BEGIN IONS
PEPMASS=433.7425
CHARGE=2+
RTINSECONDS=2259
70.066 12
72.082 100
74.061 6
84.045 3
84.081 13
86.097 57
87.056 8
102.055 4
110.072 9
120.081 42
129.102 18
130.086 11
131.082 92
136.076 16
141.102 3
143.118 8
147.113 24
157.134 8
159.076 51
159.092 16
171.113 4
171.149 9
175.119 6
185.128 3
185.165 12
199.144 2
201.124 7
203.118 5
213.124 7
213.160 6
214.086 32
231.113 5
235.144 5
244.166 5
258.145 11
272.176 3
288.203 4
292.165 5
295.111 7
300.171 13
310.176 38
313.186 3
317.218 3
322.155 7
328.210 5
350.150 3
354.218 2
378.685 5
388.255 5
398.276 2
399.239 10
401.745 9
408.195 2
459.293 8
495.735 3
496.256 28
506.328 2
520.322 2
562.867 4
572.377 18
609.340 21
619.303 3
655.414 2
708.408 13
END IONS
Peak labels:
- y1 +K, 147.113
- y2 +Y, 310.176
- y3 +W, 496.256
- y4 +L, 609.340
- y5 +V, 708.408
- b2 +SA, 159.076
- b3 +V, 258.145
- y1-H2O, 129.102
- y1-NH3, 130.086
- y2-H2O, 292.165
- a2, 131.082
- int AV-CO, 143.118
- int AV, 171.113
- int VL-CO, 185.165
- int VL, 213.160
- int LW-CO, 272.176
- int LW, 300.171
- int WY-CO, 322.155
- int WY, 350.150
- int VLW, 399.239
- immonium V, 72.082
- immonium K-NH3, 84.081
- immonium L/I, 86.097
- immonium Y, 136.076
- immonium W, 159.092
Best hit: SAVLWYK
ID confidence: 0.99
Molecular formula: C43H63N9O10 | Precursor mass error: +0.8 ppm | Explained intensity: 68% | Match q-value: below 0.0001 | Taxon: Cupriavidus necator | Order not shown by the fragments: S1-A2

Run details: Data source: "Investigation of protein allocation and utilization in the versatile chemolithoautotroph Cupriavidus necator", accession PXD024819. The sample originates from Cupriavidus necator H16. Recorded for this sample: strain: H16 (DSM 428); genome: GCA_000009285.2; material: whole cells; setting: chemostat steady state; medium: minimal medium, ammonium limitation (fructose carbon source); dilution rate: 0.20 per hour. Proteolysis was carried out with trypsin. The instrument was Q Exactive HF, and the fragmentation method was HCD.